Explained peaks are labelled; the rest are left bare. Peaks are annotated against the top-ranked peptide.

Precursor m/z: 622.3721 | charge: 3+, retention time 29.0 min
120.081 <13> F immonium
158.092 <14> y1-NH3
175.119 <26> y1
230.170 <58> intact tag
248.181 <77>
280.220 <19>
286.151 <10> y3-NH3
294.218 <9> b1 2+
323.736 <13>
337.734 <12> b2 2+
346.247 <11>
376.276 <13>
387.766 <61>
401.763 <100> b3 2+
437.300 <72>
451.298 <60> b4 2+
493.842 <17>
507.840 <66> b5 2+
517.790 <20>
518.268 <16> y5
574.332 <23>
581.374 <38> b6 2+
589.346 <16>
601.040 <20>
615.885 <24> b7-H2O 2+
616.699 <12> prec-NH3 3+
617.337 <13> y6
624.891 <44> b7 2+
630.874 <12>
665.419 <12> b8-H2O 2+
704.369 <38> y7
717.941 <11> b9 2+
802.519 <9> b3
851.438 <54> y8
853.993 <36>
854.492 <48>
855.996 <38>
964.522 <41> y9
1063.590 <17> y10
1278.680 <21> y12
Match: (tmt)-K(tmt)SQVLFSVSQGAR
How sure: 99%
Competing matches: none in contention
Modifications: a TMT 6/10/11-plex tag on the N-terminus and a TMT 6/10/11-plex tag on K1; Mass error: +0.5 ppm; Protein: Chondroitin sulfate proteoglycan 4 (Cspg4, Q00657); Residues: 466-478; Protein's organism: Rattus norvegicus; Order taken from the database: Q10-A12

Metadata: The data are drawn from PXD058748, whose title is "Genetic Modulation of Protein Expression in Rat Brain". Derived from Rattus norvegicus. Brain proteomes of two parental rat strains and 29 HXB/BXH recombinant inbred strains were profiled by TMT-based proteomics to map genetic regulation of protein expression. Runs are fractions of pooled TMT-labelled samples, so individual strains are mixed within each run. Recorded for this sample: material: whole brain. The protease used was trypsin. The fragmentation method was HCD, and the measurements were made on Orbitrap Fusion.